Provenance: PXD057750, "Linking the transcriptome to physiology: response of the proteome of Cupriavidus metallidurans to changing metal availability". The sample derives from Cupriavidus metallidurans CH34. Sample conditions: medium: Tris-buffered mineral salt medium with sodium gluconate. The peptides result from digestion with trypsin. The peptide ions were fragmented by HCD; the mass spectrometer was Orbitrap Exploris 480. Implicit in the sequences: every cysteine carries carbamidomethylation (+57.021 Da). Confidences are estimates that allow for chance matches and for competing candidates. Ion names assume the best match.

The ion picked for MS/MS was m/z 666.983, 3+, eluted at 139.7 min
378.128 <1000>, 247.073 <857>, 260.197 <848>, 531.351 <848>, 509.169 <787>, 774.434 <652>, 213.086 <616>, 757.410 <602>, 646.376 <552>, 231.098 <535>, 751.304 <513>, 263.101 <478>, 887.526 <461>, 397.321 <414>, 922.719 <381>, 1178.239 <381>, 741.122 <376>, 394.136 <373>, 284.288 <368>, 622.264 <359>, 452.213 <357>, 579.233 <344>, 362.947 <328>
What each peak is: y2 at 260.197, y5 at 531.351, y6 at 646.376, y7 at 774.434, y8 at 887.526, b2 at 247.073, b3 at 394.136, b4 at 509.169, y7-NH3 at 757.410, internal ET-H2O at 213.086, internal ET at 231.098, internal DF at 263.101, internal DFD at 378.128
Proposed sequence: MDFDMIETEIQDGTIIK [99%]
Modifications: none; Molecular formula: C86H139N19O31S2; Monoisotopic mass: 1997.9326 Da; Matched intensity: 69%; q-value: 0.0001; Protein's organism: Cupriavidus metallidurans; Measured neutral mass: 1997.927 Da; Stretches of unproven order: M1-D2, M5-E9, G13-I15, I16-K17